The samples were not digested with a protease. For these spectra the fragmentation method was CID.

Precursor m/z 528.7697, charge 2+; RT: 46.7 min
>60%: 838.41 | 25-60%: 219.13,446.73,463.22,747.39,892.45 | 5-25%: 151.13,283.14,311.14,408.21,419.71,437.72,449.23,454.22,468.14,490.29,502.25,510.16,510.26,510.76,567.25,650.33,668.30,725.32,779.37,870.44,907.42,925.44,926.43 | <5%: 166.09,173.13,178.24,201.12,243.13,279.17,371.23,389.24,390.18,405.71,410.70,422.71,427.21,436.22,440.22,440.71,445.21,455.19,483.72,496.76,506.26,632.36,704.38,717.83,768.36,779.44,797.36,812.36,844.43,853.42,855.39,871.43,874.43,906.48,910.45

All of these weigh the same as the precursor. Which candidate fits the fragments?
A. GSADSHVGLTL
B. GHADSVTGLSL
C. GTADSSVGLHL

The answer is B, GHADSVTGLSL. A count of matched b and y ions gives 2 for A, 10 for B and 2 for C.

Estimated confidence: 0.99
What each peak is: [(219.13, "y2"), (389.24, "y4"), (490.29, "y5"), (567.25, "b6"), (668.30, "b7"), (725.32, "b8"), (838.41, "b9"), (419.71, "b9^2+"), (925.44, "b10"), (463.22, "b10^2+"), (201.12, "y2-H2O"), (371.23, "y4-H2O"), (410.70, "b9-H2O^2+"), (907.42, "b10-H2O"), (454.22, "b10-H2O^2+")]